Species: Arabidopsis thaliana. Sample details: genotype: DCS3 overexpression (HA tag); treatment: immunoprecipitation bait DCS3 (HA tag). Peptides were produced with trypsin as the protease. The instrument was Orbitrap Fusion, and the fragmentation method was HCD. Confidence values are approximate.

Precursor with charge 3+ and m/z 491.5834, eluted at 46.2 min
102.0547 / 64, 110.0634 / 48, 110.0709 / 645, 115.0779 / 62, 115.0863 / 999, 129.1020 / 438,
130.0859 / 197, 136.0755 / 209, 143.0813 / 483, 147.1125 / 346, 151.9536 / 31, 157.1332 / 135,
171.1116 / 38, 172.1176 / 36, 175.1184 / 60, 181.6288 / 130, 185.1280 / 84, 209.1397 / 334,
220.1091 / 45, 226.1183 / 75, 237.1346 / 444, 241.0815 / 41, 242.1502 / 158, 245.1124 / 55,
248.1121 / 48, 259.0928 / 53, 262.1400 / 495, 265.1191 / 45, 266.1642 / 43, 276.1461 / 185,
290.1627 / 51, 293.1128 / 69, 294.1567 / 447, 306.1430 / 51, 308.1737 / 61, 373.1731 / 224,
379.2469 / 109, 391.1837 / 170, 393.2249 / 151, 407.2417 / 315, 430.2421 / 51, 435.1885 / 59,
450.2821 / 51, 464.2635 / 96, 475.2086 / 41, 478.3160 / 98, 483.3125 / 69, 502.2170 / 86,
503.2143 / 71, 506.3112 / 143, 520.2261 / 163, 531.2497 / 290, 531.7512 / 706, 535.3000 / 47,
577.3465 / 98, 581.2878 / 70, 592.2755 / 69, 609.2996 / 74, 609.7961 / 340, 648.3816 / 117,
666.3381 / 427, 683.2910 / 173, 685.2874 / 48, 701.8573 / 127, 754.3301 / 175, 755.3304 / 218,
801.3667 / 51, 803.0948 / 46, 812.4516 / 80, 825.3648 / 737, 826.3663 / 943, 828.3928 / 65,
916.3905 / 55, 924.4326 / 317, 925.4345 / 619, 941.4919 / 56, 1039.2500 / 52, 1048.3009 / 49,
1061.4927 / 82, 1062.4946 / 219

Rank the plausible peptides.
AALGVHVAAYEEDK - 99%

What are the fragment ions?
147.1125 (y1) | 262.1400 (y2) | 391.1837 (y3) | 520.2261 (y4) | 683.2910 (y5) | 754.3301 (y6) | 825.3648 (y7) | 924.4326 (y8) | 1061.4927 (y9) | 531.2497 (y9^2+) | 609.2996 (y11^2+) | 143.0813 (b2) | 648.3816 (b7) | 129.1020 (y1-H2O) | 130.0859 (y1-NH3) | 245.1124 (y2-NH3) | 373.1731 (y3-H2O) | 502.2170 (y4-H2O) | 115.0863 (a2) | 157.1332 (int AL-CO) | 171.1116 (int LG) | 185.1280 (int AL) | 209.1397 (int VH-CO) | 237.1346 (int VH) | 241.0815 (int EE-H2O) | 242.1502 (int ALG) | 259.0928 (int EE) | 265.1191 (int YE-CO) | 293.1128 (int YE) | 294.1567 (int GVH) | 306.1430 (int AAY) | 308.1737 (int HVA) | 393.2249 (int GVHV) | 407.2417 (int LGVH) | 435.1885 (int AAYE) | 102.0547 (immonium E) | 110.0709 (immonium H) | 136.0755 (immonium Y)

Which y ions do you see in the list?
y1, y2, y3, y4, y5, y6, y7, y8, y9 and y11.

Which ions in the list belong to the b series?
b2 and b7.

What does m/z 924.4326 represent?
m/z 924.4326 is identified as y8, representing the last 8 residues (VAAYEEDK), charge 1+.

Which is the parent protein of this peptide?
Asparagine synthetase [glutamine-hydrolyzing] 2 (ASN2, Q9LV77), residues 545 to 558; it is shared, with other genes numbering 1.